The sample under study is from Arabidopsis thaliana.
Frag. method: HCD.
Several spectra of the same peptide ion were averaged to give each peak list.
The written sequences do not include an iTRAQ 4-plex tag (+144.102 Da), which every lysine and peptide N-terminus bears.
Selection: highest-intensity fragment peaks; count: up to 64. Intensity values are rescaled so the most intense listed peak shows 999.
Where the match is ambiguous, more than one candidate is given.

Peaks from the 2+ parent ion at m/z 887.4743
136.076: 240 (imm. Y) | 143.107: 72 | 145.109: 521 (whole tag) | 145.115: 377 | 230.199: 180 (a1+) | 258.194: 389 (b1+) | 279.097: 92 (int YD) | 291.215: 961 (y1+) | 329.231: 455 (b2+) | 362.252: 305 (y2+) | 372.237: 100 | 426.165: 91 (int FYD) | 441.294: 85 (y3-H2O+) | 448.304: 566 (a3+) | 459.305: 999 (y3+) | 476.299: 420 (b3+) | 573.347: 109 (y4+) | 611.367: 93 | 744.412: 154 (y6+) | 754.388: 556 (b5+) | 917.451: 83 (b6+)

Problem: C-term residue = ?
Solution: Residue: lysine (K).

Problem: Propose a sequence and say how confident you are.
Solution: LAFYDYIGNNPAK, almost certain, 99%

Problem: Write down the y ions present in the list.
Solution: y1, y2, y3, y4 and y6.

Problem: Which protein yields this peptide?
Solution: Photosystem II CP47 reaction center protein (psbB, P56777), residues 309 to 321.

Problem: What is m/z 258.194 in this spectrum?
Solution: The peak at m/z 258.194 is assigned to b1+, which represents the first residue (L), charge 1+.

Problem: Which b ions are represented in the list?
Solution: b1, b2, b3, b5 and b6.